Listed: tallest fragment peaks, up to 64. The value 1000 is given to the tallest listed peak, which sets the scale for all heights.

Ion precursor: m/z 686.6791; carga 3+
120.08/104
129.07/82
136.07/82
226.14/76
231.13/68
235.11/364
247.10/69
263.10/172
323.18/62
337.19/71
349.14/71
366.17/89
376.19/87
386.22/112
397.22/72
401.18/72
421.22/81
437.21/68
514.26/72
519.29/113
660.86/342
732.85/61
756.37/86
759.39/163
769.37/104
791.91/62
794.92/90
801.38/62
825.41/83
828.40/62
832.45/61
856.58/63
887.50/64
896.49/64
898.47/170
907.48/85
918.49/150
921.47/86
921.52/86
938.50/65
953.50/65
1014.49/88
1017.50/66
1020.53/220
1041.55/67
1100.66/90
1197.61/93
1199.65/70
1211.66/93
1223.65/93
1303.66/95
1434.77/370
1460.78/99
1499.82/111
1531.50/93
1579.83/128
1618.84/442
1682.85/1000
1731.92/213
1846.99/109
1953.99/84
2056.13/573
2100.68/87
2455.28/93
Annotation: [(235.11, "a2+"), (263.10, "b2+"), (376.19, "b3+"), (397.22, "y7-NH3++"), (519.29, "y9++"), (660.86, "y12++"), (898.47, "y16++"), (921.47, "y8-NH3+"), (938.50, "y8+"), (1020.53, "y9-NH3+"), (1223.65, "y11+"), (1303.66, "y12-NH3+"), (1434.77, "y13+"), (1618.84, "y15-CH4SO+"), (1682.85, "y15+"), (1731.92, "y16-CH4SO+")]
Proposed peptide: DFITM[Oxidation]NPSVVQRAFGGFR (prob. 0.90)
Error: +0.1 ppm
Cleavages seen: 7 of 17
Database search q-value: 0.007
From protein: CMP-N-acetylneuraminate-poly-alpha-2,8-sialyltransferase (ST8SIA4, Q92187)
Protein positions: 186-203
Protein's organism: Homo sapiens
Observed mass: 2057.015 Da
Stretches of unproven order: D1-F2, T4-M5, S8-V9, Q11-R18

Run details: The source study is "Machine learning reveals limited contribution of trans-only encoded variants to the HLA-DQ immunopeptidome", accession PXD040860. The sample was obtained from Homo sapiens. Recorded for this sample: run type: fraction series; strain: IHW09013; material: HLA-homozygous B lymphoblastoid cells; medium: RPMI with 15% fetal bovine serum and sodium pyruvate; extract: HLA-DQ-bound peptides (SPVL3 antibody affinity eluate); fraction: RP-HPLC fraction 26. No protease digestion was performed before the peptides were measured. Source instrument: TripleTOF 5600.